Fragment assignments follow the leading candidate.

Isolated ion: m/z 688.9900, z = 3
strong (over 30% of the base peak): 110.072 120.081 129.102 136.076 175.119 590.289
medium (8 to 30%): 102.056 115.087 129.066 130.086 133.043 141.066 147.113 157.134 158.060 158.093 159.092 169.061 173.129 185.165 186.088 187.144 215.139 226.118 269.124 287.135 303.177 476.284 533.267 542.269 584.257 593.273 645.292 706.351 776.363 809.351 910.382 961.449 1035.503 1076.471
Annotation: 175.119 [y1], 303.177 [y2], 533.267 [y4], 590.289 [y5], 776.363 [y6], 961.449 [y9], 1076.471 [y10], 186.088 [b2], 287.135 [b3], 169.061 [b2-17], 269.124 [b3-18], 158.093 [a2], 102.056 [imm(E)], 133.043 [imm(C(cam))], 159.092 [imm(W)]
Candidate sequences: {"ANTIVC[+57.0215]NSKDGGAWGTEQR selected as M+1": "leaning", "ANTIVC[+57.0215]N[+0.9840]SKDGGAWGTEQR": "doubtful"}
Precursor neutral mass: 2063.948 Da (M+1 peak)

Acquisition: The sample was obtained from Homo sapiens. MS/MS fragmentation: HCD.